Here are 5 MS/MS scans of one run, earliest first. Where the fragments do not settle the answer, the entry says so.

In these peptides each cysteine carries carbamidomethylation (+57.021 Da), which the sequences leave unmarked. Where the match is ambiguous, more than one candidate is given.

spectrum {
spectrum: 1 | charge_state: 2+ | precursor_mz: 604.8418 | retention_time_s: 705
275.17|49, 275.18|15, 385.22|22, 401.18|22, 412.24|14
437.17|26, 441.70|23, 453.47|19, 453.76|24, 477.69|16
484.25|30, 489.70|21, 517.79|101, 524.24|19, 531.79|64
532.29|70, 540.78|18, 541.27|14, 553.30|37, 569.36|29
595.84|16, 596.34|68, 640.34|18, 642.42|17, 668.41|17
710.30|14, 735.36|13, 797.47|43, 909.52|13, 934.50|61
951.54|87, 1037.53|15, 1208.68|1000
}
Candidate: IRDLAVEHQK
Estimated confidence: 0.99
Next best: none
Mass error: +1.4 ppm
Backbone bonds with an ion: 6 of 9
Peak annotations:
1208.68: p
532.29: b9²⁺ isotope
596.34: p-NH3²⁺
531.79: b9²⁺
934.50: b8
275.17: y2
797.47: b7
385.22: b3
524.24: y4-NH3
640.34: y5
668.41: b6
595.84: p-H2O²⁺
541.27: y4

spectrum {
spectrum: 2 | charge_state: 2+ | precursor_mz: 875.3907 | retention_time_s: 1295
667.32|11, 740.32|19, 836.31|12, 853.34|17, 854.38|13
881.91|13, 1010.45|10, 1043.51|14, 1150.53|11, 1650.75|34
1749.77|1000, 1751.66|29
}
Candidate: HGPSMMVGGTEQAYER
Estimated confidence: 0.60
Next best: something else - 0.40
Peak annotations:
1749.77: p
740.32: b7
854.38: b9
1010.45: y9

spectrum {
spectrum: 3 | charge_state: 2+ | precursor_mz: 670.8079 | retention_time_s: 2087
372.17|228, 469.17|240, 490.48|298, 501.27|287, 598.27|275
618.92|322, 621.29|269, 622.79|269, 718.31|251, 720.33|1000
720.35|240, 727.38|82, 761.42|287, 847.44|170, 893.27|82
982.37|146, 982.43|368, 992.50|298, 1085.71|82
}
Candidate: VSEASFLTDDEK
Estimated confidence: 0.60
Next best: something else - 0.40
Peak annotations:
621.29: b6
720.35: y6

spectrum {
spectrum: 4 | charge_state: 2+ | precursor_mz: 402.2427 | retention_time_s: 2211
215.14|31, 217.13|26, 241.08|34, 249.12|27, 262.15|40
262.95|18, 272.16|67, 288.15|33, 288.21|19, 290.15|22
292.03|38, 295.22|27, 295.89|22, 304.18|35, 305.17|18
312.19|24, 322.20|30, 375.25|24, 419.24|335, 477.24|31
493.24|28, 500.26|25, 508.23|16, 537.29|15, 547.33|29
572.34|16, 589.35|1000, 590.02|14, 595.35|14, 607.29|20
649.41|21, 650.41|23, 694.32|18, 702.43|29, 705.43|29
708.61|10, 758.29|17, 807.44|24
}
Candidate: TLGLPFR
Estimated confidence: 0.95
Next best: none
Mass error: +0.9 ppm
Backbone bonds with an ion: 4 of 6
Peak annotations:
589.35: y5
419.24: y3
272.16: b3
215.14: b2
702.43: y6
305.17: y2-NH3

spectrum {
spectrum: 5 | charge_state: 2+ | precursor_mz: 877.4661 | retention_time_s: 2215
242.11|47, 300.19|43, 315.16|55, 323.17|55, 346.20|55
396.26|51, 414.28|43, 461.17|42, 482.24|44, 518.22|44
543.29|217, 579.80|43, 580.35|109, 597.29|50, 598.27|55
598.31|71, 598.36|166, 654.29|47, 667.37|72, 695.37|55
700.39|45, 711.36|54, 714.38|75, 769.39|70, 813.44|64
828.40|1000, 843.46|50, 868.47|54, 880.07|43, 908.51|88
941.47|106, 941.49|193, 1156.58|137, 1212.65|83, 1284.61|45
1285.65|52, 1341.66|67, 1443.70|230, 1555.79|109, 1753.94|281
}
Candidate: VVLTGGASQLPGMPEAAR
Estimated confidence: 0.45
Next best: VVLTGGASQIPGMPEAAR - 0.45
Peak annotations (best match):
828.40: y8
543.29: y5
941.49: y9
598.36: b7
1156.58: y11
580.35: b7-H2O
1555.79: y16
908.51: b10-H2O
667.37: b8-H2O
769.39: y16-H2O²⁺
1341.66: y14
813.44: b9
868.47: p-H2O²⁺
1284.61: y13

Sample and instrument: The sample originates from Brucella abortus. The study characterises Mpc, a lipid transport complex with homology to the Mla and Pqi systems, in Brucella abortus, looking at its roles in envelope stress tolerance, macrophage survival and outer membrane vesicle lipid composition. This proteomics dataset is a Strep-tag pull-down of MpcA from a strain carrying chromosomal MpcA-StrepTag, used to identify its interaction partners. Sample details: material: cell lysate; extract: Strep-tag affinity pull-down of MpcA (MagStrep XT beads). Proteolytic enzyme: trypsin. Note that the instrument was timsTOF Pro.